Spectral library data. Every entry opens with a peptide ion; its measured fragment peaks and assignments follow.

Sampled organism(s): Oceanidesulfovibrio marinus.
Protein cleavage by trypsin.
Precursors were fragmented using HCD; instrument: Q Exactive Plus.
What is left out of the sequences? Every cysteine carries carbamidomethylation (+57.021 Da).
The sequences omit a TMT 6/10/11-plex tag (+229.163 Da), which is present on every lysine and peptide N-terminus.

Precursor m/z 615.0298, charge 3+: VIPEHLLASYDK
110.072(49.2) "immonium H"
136.075(1.7) "immonium Y"
150.102(1.5)
159.076(1.1) "int. AS"
175.119(4.6)
176.159(1.1)
187.107(2.5)
197.128(1.0)
199.180(1.7) "int. LL-CO"
220.191(1.2)
220.210(2.8)
223.154(1.3) "int. HL-CO"
227.175(1.7) "int. LL"
229.154(1.1)
230.170(9.6) "intact tag"
251.150(1.9) "int. HL"
267.109(1.1) "int. EH"
270.191(1.1)
301.243(1.6) "a1"
301.660(1.1)
301.679(1.0)
329.238(4.6) "b1"
364.161(2.2) "int. PEH"
376.275(23.0) "y1"
380.238(1.5)
389.244(9.0)
394.236(2.7) "b5-H2O++"
402.741(3.5)
403.242(100.0) "b5++"
421.242(1.5)
435.239(1.3)
442.322(8.5) "b2"
445.786(4.9)
447.714(1.1)
450.779(1.4) "b6-H2O++"
458.281(2.8)
459.746(1.3)
459.784(37.0) "b6++"
491.302(11.2) "y2"
491.782(1.3)
513.733(2.9)
516.326(8.9) "b7++"
539.337(1.3)
551.844(4.8) "b8++"
563.265(6.1)
571.365(1.9)
579.326(1.6) "y8-H2O++"
586.356(3.3) "b9-H2O++"
595.362(1.0) "b9++"
595.862(1.0) "b9++ 13C"
608.676(1.6)
609.018(1.6)
635.835(1.2)
636.338(1.9)
640.423(1.8) "a4"
654.365(10.0) "y3"
668.417(38.9) "b4"
692.877(2.1)
719.907(2.2)
741.398(21.3) "y4"
747.383(1.0)
757.399(1.9)
777.478(1.0) "a5"
794.427(2.1) "y5-H2O"
805.475(7.0) "b5"
811.428(1.0)
812.435(24.1) "y5"
834.960(2.6)
842.456(1.7)
842.953(2.8)
907.507(1.2) "y6-H2O"
925.519(17.6) "y6"
929.403(1.2)
1038.602(3.8) "y7"
Match confidence: 0.99

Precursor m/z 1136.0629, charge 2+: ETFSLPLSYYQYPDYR
136.076(4.4) "immonium Y"
157.108(1.5) "y1-H2O"
158.092(1.7) "y1-NH3"
159.092(2.7)
162.738(1.1)
173.150(1.0)
175.119(13.4) "y1"
175.156(1.1)
176.159(1.3)
188.159(1.2)
206.092(1.4)
213.087(2.1) "int. PD"
230.170(16.0) "intact tag"
248.181(2.9)
284.007(1.2)
284.025(1.1)
284.131(2.0)
292.129(1.3) "int. YQ"
301.242(1.1)
301.668(1.5)
304.161(11.0)
321.155(3.2) "y2-NH3"
329.239(2.7)
331.217(7.2) "a1"
338.182(100.0) "y2"
359.212(21.0) "b1"
376.151(1.3) "int. YPD"
376.275(3.3)
416.235(1.3)
432.264(2.9) "a2"
433.726(2.0)
442.322(3.0)
453.208(1.4) "y3"
457.157(1.3)
460.260(12.9) "b2"
533.234(6.1) "y4-NH3"
539.339(3.1)
550.261(10.7) "y4"
563.302(1.7)
579.334(3.6) "a3"
605.385(2.1)
607.329(11.7) "b3"
616.350(1.7)
625.337(1.4)
654.365(1.8)
666.366(2.8) "a4"
676.348(6.0) "b4-H2O"
694.361(29.3) "b4"
696.299(1.4) "y5-NH3"
699.386(1.1)
713.325(5.0) "y5"
752.363(1.5) "int. PLSYYQ"
753.455(1.5)
761.438(1.5)
763.386(1.1)
779.450(8.6) "a5"
789.434(11.1) "b5-H2O"
807.356(1.0)
807.445(33.9) "b5"
841.378(2.8) "y6"
866.446(11.1)
868.485(4.1)
904.494(2.0) "b6"
965.514(1.3)
1004.445(3.8) "y7"
1017.583(4.3) "b7"
1057.565(1.0)
1086.592(1.1) "b8-H2O"
1090.527(1.4)
1092.528(2.4)
1104.615(4.1) "b8"
1114.056(1.2)
1114.939(2.3)
1115.278(1.5)
1122.056(1.1)
1127.059(6.0) "precursor-H2O++"
1167.514(2.3) "y8"
1233.634(1.0)
1249.666(2.4) "b9-H2O"
1254.541(4.8) "y9"
1267.666(2.6) "b9"
1367.630(1.1) "y10"
1430.748(2.4) "b10"
1464.679(30.0) "y11"
1558.802(4.2) "b11"
1577.763(3.3) "y12"
1664.800(4.9) "y13"
1721.854(3.6) "b12"
1722.865(4.5) "b12 13C"
1811.864(2.2) "y14"
1912.904(3.9) "y15"
1933.940(6.2) "b14"
2042.966(1.2)
2112.995(2.4)
2113.989(4.1)
Match confidence: 0.99

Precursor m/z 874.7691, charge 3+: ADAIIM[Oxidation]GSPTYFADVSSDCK
111.611(2.6)
120.081(13.1) "immonium F"
136.076(33.6) "immonium Y"
159.091(2.7)
171.113(10.2) "int. PT-CO"
181.097(35.9) "int. PT-H2O"
187.108(5.5) "int. VS"
199.107(16.4) "int. PT"
205.064(8.8) "int. M[Oxidation]G"
219.112(4.1) "int. FA"
230.170(19.5) "intact tag"
248.180(4.9)
261.126(3.4) "int. IM[Oxidation]"
264.101(5.9)
268.128(3.8) "int. SPT-H2O"
274.085(3.0) "int. M[Oxidation]GS-H2O"
283.144(6.4) "int. YF-CO"
286.139(2.9) "int. SPT"
292.095(4.4) "int. M[Oxidation]GS"
311.138(7.4) "int. YF"
316.165(6.3)
318.146(3.8) "int. IM[Oxidation]G"
325.150(5.1)
334.139(12.4) "int. FAD"
334.175(8.0)
344.160(16.6) "int. PTY-H2O"
355.177(3.5)
357.223(7.8)
362.171(12.2) "int. PTY"
376.275(28.9) "y1"
382.174(2.6) "int. YFA"
405.213(3.2)
416.233(7.8) "b2"
430.740(25.1)
459.250(10.4)
470.769(2.9)
471.266(3.1)
472.184(3.4)
479.764(4.8)
481.245(6.1)
487.271(11.7) "b3"
488.770(11.9)
493.762(7.7)
497.202(9.3) "int. YFAD"
502.767(24.9)
509.240(6.5) "int. PTYF"
527.249(2.4)
535.303(2.4)
536.306(54.5) "y2"
560.812(2.4)
572.358(4.3) "a4"
575.371(2.3)
580.275(3.4) "int. PTYFA"
583.807(9.8)
592.812(21.5)
598.280(6.1)
600.355(46.0) "b4"
601.817(7.2)
651.333(29.8) "y3"
660.344(4.1)
674.345(13.4)
677.292(3.0)
685.446(2.6) "a5"
695.302(19.1) "int. PTYFAD"
713.439(52.8) "b5"
738.364(46.7) "y4"
746.442(2.3)
756.882(2.4)
789.373(4.5)
796.475(5.4) "b6-CH4SO"
807.386(7.0) "y5-H2O"
809.881(3.6) "y12++"
810.393(2.5)
810.529(3.5)
811.525(3.7)
824.391(2.9)
824.465(11.8)
824.967(13.4)
825.396(100.0) "y5"
841.477(2.6)
842.465(10.9) "b6-H2O"
853.496(2.4) "b7-CH4SO"
860.474(21.6) "b6"
912.533(2.5)
917.496(9.6) "b7"
922.520(4.0)
924.464(20.2) "y6"
940.530(11.1) "b8-CH4SO"
976.532(6.1) "a8"
986.516(14.7) "b8-H2O"
1004.528(75.0) "b8"
1039.492(29.4) "y7"
1092.504(2.5)
1110.529(24.9) "y8"
1184.617(6.1) "b10-H2O"
1202.627(9.5) "b10"
1257.598(16.1) "y9"
1365.698(4.6) "b11"
1420.657(4.2) "y10"
1618.763(3.8) "y12"
Match confidence: 0.99